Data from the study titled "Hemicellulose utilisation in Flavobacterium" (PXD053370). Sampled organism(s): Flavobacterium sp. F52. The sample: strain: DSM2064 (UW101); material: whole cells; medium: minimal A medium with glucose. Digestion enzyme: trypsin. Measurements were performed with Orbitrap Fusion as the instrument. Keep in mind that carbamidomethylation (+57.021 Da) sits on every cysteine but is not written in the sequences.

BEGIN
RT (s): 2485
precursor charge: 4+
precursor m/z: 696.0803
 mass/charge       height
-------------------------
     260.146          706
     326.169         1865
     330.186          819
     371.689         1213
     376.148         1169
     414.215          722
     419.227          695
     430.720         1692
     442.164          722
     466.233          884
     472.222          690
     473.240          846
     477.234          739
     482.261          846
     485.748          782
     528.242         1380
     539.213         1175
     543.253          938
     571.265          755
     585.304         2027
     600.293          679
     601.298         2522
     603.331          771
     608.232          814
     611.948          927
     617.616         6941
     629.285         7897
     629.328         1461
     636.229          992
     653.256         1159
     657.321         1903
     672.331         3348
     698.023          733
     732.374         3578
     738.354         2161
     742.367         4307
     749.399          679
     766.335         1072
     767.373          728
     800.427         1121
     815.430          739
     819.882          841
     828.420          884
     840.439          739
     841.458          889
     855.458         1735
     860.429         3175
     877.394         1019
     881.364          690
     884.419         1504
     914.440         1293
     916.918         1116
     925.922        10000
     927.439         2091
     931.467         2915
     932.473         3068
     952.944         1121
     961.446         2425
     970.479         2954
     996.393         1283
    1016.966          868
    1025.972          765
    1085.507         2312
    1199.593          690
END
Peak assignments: y15++ 925.922; y5 629.285; y15+++ 617.616; y6 742.367; b6 732.374; internal PDLFQA 672.331; b7 860.429; b8 M+1 932.473; y8 970.479; b8 931.467; internal PDLFQ 601.298; y16++ 961.446; y9 1085.507; y12++ 738.354; b5 585.304; internal PDL 326.169; y7 855.458; b7++ 430.720; y4 528.242; b8-NH3 914.440; y6++ 371.689; internal PDYY 539.213; internal PDY 376.148; internal PDYYN 653.256; y15-H2O++ 916.918; internal PDYYNL 766.335; y14++ 877.394; y9++ 543.253; b8++ 466.233; y17-NH3++ 1016.966; internal PDLF 473.240; y13++ 819.882; y8++ 485.748; y8-NH3++ 477.234; b2 260.146; y7-H2O++ 419.227; b4 472.222
Peptide candidates:
#1 MKPDLFQAPDYYNLDDLLTDEHK: 99%
Modified residues: none
Formula: C125H185N29O41S
Calculated mass: 2780.3003 Da
Error: -3.0 ppm
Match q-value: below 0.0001
Neutral mass: 2780.292 Da
Residues whose order the peaks leave open: M1-K2, P3-D4, Y12-L14, D20-K23